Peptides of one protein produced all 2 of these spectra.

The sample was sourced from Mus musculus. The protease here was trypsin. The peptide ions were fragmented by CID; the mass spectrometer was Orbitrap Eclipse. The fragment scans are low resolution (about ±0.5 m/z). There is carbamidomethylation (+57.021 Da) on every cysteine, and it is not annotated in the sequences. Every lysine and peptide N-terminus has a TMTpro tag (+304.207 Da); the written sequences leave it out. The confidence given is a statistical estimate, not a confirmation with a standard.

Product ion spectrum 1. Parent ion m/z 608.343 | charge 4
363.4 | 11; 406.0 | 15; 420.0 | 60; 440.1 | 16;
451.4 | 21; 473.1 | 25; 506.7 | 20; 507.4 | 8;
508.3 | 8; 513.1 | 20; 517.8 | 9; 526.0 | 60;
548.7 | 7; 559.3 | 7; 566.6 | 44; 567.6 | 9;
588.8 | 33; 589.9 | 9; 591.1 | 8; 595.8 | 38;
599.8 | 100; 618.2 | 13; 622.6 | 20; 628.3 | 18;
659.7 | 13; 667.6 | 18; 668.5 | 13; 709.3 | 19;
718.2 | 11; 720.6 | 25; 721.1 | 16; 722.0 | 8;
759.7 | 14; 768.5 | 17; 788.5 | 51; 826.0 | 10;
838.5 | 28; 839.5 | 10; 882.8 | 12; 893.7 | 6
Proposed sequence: HGEPIPVTVTVTNNTDK
Estimated confidence: 0.99
Fragment assignments:
b4^2+	363.4
b5^2+	420.0
y1	451.4
b7^2+	517.8
y7^2+	548.7
b8-H2O^2+	559.3
y2	566.6
y2 iso1	567.6
b9^2+	618.2
b3	628.3
y3	667.6
b11^2+	718.2
b12-H2O^2+	759.7
b12^2+	768.5
b5	838.5
b5 iso1	839.5
b14^2+	882.8

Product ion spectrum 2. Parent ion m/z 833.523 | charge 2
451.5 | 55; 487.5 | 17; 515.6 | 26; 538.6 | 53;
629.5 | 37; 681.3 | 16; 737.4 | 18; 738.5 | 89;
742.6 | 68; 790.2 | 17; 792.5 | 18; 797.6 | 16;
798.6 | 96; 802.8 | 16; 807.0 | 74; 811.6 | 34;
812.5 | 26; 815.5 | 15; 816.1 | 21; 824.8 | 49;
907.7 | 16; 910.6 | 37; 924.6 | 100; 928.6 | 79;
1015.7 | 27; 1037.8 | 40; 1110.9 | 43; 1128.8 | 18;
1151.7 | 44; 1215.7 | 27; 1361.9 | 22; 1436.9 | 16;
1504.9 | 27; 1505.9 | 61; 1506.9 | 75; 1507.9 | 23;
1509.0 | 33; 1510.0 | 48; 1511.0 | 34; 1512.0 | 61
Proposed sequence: PLNLSVSLSK
Estimated confidence: 0.99
Fragment assignments:
y1	451.5
a2	487.5
b2	515.6
y2	538.6
b3	629.5
y4	738.5
b4	742.6
b5-H2O	811.6
precursor-H2O^2+	824.8
b6-H2O	910.6
y6	924.6
b6	928.6
b7	1015.7
y7	1037.8
b8	1128.8
y8	1151.7
b9	1215.7

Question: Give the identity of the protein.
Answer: S-arrestin (Sag, P20443).

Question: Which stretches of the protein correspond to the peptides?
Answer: PLNLSVSLSK (203-212), HGEPIPVTVTVTNNTDK (217-233).

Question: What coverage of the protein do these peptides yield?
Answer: In residues: 27 of 403, or 7%.